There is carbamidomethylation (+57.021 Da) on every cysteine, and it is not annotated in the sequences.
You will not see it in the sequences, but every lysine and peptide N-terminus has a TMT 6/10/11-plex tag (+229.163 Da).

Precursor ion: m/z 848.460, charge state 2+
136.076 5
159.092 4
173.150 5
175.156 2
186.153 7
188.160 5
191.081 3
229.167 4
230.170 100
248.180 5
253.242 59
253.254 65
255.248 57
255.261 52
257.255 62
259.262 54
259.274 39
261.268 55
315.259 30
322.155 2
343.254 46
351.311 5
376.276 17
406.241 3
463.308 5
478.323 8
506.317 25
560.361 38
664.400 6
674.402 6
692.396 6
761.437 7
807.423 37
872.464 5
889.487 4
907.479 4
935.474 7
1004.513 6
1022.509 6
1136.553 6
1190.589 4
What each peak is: 376.28 y1, 463.31 y2, 560.36 y3, 674.40 y4, 761.44 y5, 889.49 y6, 1004.51 y7, 1190.59 y8, 343.25 b1, 506.32 b2, 692.40 b3, 807.42 b4, 935.47 b5, 1022.51 b6, 1136.55 b7, 872.46 y6-NH3, 315.26 a1, 478.32 a2, 664.40 a3, 136.08 Y immonium, 159.09 W immonium, 230.17 whole tag
Call: LYWDQSNPSK
Probability: 99%
Explained intensity: 44%
Bonds covered: 9 of 9
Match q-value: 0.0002
From protein: EMC1 first beta-propeller domain-containing protein (MGAL_10B046302, A0A8B6EYZ0)
Location: 44-53
Observed mass: 1694.905 Da

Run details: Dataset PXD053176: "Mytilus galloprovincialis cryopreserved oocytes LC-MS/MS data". The sample comes from Mytilus galloprovincialis. Experimental condition: material: oocytes; multiplexed conditions: seawater control, DMSO 1.5 M, ethylene glycol 1.5 M, each cryoprotectant with flash freezing or monitored slow freezing; fraction: 6. Proteins were cut into peptides with trypsin. Recorded on LTQ Orbitrap Elite.